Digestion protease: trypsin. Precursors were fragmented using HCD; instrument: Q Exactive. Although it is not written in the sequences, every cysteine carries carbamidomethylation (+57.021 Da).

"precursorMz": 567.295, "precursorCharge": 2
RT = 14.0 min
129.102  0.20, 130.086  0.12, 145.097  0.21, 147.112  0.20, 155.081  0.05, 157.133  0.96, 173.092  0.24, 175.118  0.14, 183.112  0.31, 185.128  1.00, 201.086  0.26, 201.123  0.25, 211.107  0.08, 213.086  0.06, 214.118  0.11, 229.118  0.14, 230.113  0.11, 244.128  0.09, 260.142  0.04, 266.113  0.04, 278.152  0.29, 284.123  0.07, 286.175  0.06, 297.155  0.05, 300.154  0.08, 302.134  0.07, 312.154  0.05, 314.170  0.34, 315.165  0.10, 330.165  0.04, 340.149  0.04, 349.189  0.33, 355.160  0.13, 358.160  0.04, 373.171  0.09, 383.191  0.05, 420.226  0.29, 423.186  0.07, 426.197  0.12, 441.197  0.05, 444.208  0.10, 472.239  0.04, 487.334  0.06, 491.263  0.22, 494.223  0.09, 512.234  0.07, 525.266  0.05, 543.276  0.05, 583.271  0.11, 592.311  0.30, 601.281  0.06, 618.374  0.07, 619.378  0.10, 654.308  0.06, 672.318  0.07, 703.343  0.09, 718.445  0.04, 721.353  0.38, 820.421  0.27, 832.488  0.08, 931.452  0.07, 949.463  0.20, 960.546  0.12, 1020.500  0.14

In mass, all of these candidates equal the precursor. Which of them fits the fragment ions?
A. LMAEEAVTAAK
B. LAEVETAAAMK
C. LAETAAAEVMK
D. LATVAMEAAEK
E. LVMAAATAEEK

The peptide is LAEVETAAAMK (B). The number of matched b and y ions is 2 for A, 12 for B, 7 for C, 5 for D and 2 for E.

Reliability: very strong, 99%
Explained peaks:
185.13 → b2
157.13 → a2
721.35 → y7
314.17 → b3
349.19 → y3
592.31 → y6
278.15 → y2
420.23 → y4
820.42 → y8
201.09 → int(AE)
201.12 → int(EV-CO)
173.09 → int(TA)
491.26 → y5
145.10 → int(TA-CO)
147.11 → y1
949.46 → y9
129.10 → y1-H2O
1020.50 → y10
229.12 → int(EV)
130.09 → y1-NH3
214.12 → int(AAA)
315.17 → int(TAAA)
703.34 → y7-H2O
373.17 → int(ETAA)
244.13 → int(TAA)
300.15 → int(AEV)
211.11 → int(EV-H2O)
284.12 → int(ETA-H2O)
931.45 → y9-H2O
302.13 → int(ETA)
286.18 → a3
155.08 → int(TA-H2O)
312.15 → int(VET-H2O)
330.17 → int(VET)
358.16 → int(EVE)
260.14 → y2-H2O
340.15 → int(EVE-H2O)